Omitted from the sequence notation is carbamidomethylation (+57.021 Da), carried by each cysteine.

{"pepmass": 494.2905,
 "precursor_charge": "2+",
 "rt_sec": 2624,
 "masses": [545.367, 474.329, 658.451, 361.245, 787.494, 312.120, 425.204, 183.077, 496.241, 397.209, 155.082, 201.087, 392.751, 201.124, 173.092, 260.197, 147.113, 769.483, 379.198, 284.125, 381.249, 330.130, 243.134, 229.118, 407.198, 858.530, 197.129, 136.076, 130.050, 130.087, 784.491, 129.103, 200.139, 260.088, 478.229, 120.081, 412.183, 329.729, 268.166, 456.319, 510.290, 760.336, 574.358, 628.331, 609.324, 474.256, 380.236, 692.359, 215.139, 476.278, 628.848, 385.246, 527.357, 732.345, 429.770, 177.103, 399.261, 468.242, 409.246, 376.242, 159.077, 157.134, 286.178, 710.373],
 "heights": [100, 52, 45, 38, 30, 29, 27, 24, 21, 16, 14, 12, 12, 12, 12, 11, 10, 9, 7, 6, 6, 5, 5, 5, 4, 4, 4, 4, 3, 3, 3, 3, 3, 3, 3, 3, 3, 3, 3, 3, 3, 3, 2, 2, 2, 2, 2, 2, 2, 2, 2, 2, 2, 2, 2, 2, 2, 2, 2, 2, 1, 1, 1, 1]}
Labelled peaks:
  147.11 y1+
  260.20 y2+
  361.25 y3+
  474.33 y4+
  545.37 y5+
  658.45 y6+
  329.73 y6++
  787.49 y7+
  858.53 y8+
  429.77 y8++
  201.09 b2+
  330.13 b3+
  129.10 y1-H2O+
  130.09 y1-NH3+
  456.32 y4-H2O+
  527.36 y5-H2O+
  769.48 y7-H2O+
  385.25 y7-H2O++
  183.08 b2-H2O+
  312.12 b3-H2O+
  425.20 b4-H2O+
  496.24 b5-H2O+
  609.32 b6-H2O+
  710.37 b7-H2O+
  173.09 a2+
  197.13 internal LT-H2O
  215.14 internal LT
  243.13 internal EL
  268.17 internal ALT-H2O
  286.18 internal ALT
  399.26 internal LALT
ID: EAELALTLK (99%)
Chemical formula: C44H78N10O15; Calculated mass: 986.5648 Da; Intensity explained: 77%; Bonds covered: 8 of 8; Observed mass: 986.566 Da; Stretches of unproven order: none

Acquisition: Source organism: Homo sapiens. Fragmentation by HCD.